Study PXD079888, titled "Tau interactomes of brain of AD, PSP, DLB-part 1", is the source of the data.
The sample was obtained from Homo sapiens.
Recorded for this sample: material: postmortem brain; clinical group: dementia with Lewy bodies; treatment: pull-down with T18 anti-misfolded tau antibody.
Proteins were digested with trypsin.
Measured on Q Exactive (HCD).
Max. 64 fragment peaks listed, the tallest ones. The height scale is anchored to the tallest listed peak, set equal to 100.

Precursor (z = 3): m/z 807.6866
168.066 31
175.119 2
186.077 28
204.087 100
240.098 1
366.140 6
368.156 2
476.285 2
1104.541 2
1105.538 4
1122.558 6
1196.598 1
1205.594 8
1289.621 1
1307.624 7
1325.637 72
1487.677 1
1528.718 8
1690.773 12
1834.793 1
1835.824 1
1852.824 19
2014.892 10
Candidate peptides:
#1 EQQFN(HexNAc4Hex3)STIR: 90%
Chemical formula: C97H157N19O52
Monoisotopic mass: 2420.0225 Da
Mass error: +6.4 ppm
Share of listed intensity explained: 92%
Cleavages seen: 2 of 8
Peaks accounted for: oxonium HexNAc-2H2O = 168.07, y1 = 175.12, oxonium HexNAc-H2O = 186.08, oxonium HexNAc = 204.09, b2-18 = 240.10, oxonium HexHexNAc = 366.14, b3-18 = 368.16, y4 = 476.29, Y0 = 1122.56, Y1 = 1325.64, Y2 = 1528.72, Y3 = 1690.77, Y4 = 1852.82, Y5 = 2014.89